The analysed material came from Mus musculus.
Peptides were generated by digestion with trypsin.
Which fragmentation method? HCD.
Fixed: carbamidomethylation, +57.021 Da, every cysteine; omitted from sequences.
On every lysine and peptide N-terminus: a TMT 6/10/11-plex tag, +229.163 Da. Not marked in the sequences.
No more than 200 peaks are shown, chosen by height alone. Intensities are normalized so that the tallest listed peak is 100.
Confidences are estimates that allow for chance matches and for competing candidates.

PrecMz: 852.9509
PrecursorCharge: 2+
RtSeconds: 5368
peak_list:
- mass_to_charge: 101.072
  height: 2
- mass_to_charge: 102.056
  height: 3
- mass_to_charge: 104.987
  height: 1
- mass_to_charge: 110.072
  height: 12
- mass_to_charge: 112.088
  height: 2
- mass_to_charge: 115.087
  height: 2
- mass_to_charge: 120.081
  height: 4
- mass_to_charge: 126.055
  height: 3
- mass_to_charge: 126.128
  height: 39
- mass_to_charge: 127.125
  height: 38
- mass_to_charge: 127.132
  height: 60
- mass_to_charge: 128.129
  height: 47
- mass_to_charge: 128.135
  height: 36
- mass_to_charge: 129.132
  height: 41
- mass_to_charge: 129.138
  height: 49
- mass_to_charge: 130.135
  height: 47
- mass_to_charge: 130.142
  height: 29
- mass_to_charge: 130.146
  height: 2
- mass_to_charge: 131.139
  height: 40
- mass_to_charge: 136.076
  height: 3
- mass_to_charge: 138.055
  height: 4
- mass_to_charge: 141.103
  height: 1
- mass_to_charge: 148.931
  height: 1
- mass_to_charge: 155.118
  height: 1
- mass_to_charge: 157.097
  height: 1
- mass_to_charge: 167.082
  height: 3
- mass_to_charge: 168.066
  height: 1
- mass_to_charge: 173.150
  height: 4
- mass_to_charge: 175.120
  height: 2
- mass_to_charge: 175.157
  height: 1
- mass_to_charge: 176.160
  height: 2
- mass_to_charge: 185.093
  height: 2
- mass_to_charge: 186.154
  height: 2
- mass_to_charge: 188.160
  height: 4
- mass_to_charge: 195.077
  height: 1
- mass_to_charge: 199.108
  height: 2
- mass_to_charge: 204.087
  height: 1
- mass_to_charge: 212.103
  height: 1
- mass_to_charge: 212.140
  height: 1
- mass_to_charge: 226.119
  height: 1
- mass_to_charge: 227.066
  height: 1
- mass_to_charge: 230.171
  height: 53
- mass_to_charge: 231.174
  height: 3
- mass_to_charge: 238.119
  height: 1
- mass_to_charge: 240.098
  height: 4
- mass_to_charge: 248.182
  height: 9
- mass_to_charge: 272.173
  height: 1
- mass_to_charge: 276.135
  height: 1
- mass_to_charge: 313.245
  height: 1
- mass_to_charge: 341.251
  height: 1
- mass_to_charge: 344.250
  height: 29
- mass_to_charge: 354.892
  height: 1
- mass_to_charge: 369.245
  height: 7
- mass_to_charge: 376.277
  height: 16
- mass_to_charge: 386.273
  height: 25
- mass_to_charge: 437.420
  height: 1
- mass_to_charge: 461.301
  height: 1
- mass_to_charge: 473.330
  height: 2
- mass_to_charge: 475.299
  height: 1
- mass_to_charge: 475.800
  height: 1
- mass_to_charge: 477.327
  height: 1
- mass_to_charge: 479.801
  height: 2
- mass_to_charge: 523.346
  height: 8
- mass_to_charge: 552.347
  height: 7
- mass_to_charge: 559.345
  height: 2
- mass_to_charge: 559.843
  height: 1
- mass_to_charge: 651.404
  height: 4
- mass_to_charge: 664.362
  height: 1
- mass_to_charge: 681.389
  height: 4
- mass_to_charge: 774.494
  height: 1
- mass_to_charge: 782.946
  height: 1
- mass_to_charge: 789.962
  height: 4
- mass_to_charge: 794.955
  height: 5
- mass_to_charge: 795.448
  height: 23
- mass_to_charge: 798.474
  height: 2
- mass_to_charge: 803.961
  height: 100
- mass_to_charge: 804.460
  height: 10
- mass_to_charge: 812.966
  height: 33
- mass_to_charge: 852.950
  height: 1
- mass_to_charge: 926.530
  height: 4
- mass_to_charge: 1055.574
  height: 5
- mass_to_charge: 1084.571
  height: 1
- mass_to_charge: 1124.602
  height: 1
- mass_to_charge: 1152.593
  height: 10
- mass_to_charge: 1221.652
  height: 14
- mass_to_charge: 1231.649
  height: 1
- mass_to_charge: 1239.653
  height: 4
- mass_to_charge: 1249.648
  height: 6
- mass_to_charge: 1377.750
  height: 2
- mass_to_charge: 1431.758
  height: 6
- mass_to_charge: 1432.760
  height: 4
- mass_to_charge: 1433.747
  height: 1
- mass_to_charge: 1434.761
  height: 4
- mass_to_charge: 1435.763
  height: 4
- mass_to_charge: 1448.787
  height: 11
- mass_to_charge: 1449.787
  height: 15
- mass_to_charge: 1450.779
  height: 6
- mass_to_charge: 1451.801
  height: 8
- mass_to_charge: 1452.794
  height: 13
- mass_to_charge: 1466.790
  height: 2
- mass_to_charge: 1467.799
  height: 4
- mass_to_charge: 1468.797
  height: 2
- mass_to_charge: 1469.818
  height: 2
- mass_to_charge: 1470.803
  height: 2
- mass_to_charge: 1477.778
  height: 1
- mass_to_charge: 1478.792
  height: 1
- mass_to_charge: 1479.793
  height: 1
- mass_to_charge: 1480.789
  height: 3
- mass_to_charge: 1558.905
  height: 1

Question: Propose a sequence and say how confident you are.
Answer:
* RPS(ph)EGAFQFK	0.99

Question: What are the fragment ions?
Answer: 803.961 precursor-H3PO4++, 127.132 tag reporter, 230.171 intact tag, 129.138 tag reporter, 130.135 tag reporter, 128.129 tag reporter, 129.132 tag reporter, 131.139 tag reporter, 126.128 tag reporter, 127.125 tag reporter, 128.135 tag reporter, 130.142 tag reporter, 386.273 b_1, 376.277 y_1, 1221.652 y_9-H3PO4, 804.460 precursor-H3PO4++ iso1, 523.346 y_2, 552.347 b_3-H3PO4, 1055.574 y_7, 681.389 b_4-H3PO4, 926.530 y_6, 651.404 y_3, 120.081 imm(F), 102.056 imm(E), 231.174 intact tag iso1, 101.072 imm(Q), 798.474 y_4, 112.088 imm(R-NH3), 130.146 tag reporter, 1231.649 b_9-H3PO4, 852.950 precursor++, 1124.602 y_8-H3PO4, 1084.571 b_8-H3PO4, 276.135 internal GAF

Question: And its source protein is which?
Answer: Protein unc-80 homolog (Unc80, Q8BLN6), residues 711 to 720.

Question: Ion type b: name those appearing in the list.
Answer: b1.